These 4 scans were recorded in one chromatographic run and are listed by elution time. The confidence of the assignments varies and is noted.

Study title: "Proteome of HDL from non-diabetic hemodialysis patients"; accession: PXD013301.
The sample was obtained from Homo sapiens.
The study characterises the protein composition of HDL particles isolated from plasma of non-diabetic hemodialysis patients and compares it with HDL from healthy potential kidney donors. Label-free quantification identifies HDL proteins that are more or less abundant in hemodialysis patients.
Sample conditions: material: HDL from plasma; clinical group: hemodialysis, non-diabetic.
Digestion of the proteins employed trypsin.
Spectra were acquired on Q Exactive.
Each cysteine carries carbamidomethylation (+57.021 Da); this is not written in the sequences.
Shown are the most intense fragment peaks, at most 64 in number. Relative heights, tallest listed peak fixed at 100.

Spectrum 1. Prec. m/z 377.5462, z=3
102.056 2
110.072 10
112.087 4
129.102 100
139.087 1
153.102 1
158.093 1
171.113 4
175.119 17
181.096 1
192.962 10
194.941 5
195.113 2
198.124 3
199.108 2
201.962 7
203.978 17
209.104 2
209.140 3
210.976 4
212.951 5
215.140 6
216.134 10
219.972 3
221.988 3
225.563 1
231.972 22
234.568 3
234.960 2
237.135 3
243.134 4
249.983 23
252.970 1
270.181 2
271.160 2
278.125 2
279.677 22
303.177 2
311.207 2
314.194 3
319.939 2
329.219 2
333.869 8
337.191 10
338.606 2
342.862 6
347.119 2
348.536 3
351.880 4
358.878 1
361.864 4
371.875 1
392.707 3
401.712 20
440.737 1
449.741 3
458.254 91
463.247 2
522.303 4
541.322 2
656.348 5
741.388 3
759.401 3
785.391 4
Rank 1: KELSRVDQR
Probability correct: 25%
Close rivals: another sequence or form (confidence 75%)
Identified fragments:
102.056 → Imm-E
112.087 → Imm-R-NH3
158.093 → y1-NH3
175.119 → y1
303.177 → y2
337.191 → y5++
371.875 → precursor-NH3+++
458.254 → b4
656.348 → y5-NH3

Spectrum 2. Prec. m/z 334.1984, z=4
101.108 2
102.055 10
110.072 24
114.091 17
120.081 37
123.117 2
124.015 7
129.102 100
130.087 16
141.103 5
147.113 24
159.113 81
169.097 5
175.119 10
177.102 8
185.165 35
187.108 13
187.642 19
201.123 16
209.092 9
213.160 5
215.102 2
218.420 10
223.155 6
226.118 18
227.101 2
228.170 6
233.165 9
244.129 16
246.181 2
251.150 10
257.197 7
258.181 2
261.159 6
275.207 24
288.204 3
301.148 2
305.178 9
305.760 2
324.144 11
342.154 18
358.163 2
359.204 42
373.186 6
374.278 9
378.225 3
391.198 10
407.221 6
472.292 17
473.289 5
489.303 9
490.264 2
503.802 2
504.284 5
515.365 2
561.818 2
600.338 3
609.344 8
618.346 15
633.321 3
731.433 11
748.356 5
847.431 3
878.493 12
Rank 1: LVDKFLEDVKK
Probability correct: 99%
Identified fragments:
101.108 → Imm-K
102.055 → Imm-E
120.081 → Imm-F
129.102 → y1-H2O
130.087 → y1-NH3
147.113 → y1
185.165 → a2
187.642 → y3++
213.160 → b2
257.197 → y2-H2O
258.181 → y2-NH3
275.207 → y2
358.163 → int LED
374.278 → y3
391.198 → int DKF
489.303 → y4
490.264 → int VDKF
503.802 → y8++
504.284 → int DKFL
600.338 → y5-H2O
618.346 → y5
731.433 → y6
878.493 → y7

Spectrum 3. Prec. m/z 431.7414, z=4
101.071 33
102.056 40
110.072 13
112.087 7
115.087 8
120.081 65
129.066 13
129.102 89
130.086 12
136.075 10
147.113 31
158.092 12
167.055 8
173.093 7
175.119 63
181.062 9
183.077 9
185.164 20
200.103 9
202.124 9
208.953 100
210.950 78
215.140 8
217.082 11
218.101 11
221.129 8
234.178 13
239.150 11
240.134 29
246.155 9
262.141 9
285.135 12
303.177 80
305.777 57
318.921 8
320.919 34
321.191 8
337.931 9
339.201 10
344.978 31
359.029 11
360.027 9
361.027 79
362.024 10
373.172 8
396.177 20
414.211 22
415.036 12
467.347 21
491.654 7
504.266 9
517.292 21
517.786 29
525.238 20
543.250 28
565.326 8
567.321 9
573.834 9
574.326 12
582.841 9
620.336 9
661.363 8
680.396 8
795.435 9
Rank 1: unassigned

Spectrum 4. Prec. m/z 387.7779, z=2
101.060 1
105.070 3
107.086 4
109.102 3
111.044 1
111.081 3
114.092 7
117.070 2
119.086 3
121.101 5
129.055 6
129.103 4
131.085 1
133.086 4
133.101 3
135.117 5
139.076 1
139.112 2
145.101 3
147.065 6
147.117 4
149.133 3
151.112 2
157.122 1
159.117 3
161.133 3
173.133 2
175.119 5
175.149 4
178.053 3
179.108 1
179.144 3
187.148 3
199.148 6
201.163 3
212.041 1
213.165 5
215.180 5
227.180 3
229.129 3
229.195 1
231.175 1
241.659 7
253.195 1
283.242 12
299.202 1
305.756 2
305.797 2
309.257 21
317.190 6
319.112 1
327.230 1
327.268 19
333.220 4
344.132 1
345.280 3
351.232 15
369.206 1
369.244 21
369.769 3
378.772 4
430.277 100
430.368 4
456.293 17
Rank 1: unassigned